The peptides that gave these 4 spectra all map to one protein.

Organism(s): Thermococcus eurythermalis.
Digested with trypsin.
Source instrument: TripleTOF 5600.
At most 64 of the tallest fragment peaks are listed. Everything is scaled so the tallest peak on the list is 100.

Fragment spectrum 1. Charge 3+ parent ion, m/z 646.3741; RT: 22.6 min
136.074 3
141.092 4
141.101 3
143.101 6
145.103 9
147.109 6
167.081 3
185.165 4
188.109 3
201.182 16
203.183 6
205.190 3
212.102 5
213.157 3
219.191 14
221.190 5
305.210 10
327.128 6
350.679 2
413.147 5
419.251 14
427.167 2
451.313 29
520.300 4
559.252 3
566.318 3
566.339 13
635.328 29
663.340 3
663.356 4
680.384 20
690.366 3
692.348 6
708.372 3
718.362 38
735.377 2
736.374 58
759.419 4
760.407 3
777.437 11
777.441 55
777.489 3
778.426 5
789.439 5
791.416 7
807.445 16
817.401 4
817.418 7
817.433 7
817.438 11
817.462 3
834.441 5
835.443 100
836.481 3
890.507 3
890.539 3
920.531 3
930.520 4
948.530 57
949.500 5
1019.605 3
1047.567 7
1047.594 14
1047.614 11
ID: [iTRAQ8plex]-NTDTVIVIPNDK[iTRAQ8plex]
Reliability: very strong, 99%
Alternative assignments: nothing close
Annotated peaks: 185.165 -> int. VI-CO, 212.102 -> int. PN, 213.157 -> int. VI, 305.210 -> intact tag, 327.128 -> int. PND, 419.251 -> b1, 451.313 -> y1, 520.300 -> b2, 566.339 -> y2, 635.328 -> b3, 663.356 -> y3-NH3, 680.384 -> y3, 718.362 -> b4-H2O, 736.374 -> b4, 759.419 -> y4-H2O, 760.407 -> y4-NH3, 777.441 -> y4, 807.445 -> a5, 817.438 -> b5-H2O, 835.443 -> b5, 920.531 -> a6, 930.520 -> b6-H2O, 948.530 -> b6, 1019.605 -> a7, 1047.594 -> b7

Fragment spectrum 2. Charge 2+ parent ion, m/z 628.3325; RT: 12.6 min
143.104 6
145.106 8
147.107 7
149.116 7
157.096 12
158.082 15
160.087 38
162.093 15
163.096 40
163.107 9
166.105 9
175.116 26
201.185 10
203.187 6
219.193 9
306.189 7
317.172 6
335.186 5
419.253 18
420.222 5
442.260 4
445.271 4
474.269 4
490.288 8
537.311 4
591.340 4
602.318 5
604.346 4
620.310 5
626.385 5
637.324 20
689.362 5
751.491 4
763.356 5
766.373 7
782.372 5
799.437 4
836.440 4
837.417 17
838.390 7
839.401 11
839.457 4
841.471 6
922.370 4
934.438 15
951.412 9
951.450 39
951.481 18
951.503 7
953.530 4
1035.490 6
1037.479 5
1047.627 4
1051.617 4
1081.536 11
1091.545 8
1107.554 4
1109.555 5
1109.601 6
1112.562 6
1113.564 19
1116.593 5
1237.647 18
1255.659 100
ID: [iTRAQ8plex]-NAEYGLER
Reliability: very strong, 99%
Alternative assignments: nothing close
Annotated peaks: 175.116 -> y1, 419.253 -> b1, 474.269 -> y4, 490.288 -> b2, 591.340 -> a3, 602.318 -> b3-NH3, 620.310 -> y5-NH3, 637.324 -> y5, 766.373 -> y6, 837.417 -> y7, 839.401 -> b5, 1081.536 -> b7

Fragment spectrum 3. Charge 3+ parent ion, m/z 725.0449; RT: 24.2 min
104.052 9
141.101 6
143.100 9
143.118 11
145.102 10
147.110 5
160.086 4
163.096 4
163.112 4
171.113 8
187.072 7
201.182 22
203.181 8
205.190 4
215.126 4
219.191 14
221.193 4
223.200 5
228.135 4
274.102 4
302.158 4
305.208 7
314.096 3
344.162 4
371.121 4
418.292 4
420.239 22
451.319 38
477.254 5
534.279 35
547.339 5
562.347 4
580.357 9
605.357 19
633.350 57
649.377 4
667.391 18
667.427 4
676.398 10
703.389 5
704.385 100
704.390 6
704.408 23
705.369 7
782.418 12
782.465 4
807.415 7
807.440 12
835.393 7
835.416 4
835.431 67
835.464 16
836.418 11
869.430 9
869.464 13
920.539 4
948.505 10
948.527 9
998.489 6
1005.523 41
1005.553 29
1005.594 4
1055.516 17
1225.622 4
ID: [iTRAQ8plex]-DGGVAMIGIGESDSEK[iTRAQ8plex]
Reliability: very strong, 99%
Alternative assignments: nothing close
Annotated peaks: 104.052 -> immonium M, 143.118 -> int. VA-CO, 171.113 -> int. VA, 187.072 -> int. GE, 228.135 -> int. GVA, 274.102 -> int. GES, 420.239 -> b1, 451.319 -> y1, 477.254 -> b2, 534.279 -> b3, 562.347 -> y2-H2O, 580.357 -> y2, 605.357 -> a4, 633.350 -> b4, 649.377 -> y3-H2O, 667.391 -> y3, 704.390 -> b5, 782.418 -> y4, 835.431 -> b6, 869.464 -> y5, 948.505 -> b7, 998.489 -> y6, 1005.523 -> b8, 1055.516 -> y7, 1225.622 -> y9

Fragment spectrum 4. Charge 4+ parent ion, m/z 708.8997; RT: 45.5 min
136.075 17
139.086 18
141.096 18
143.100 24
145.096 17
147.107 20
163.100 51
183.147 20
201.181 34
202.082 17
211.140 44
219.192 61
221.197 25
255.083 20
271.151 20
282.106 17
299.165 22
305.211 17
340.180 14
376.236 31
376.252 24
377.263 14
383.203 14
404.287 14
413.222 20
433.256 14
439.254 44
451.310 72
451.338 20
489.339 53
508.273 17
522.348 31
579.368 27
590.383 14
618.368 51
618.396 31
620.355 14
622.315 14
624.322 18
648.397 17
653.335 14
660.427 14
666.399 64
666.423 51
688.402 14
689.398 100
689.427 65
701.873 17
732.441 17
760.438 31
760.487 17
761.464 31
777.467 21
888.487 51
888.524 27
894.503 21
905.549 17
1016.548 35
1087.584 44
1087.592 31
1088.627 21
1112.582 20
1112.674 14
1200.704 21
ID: [iTRAQ8plex]-ALEAAQQALNSPLLDVDISGAK[iTRAQ8plex]
Reliability: very strong, 99%
Alternative assignments: nothing close
Annotated peaks: 299.165 -> int. ALN, 376.252 -> b1, 439.254 -> y6-NH3++, 451.310 -> y1, 489.339 -> b2, 522.348 -> y2, 579.368 -> y3, 590.383 -> a3, 618.368 -> b3, 648.397 -> y4-H2O, 666.399 -> y4, 689.427 -> b4, 732.441 -> a5, 760.438 -> b5, 761.464 -> y5-H2O, 888.524 -> b6, 894.503 -> y6, 1016.548 -> b7, 1087.592 -> b8, 1200.704 -> b9

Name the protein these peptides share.
Cell division protein FtsZ (ftsZ, A0A097QTS2).

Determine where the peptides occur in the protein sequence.
NAEYGLER (176-183), NTDTVIVIPNDK (187-198), DGGVAMIGIGESDSEK (249-264), ALEAAQQALNSPLLDVDISGAK (266-287).

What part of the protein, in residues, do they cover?
Coverage by residue: 58 of 374 (16%).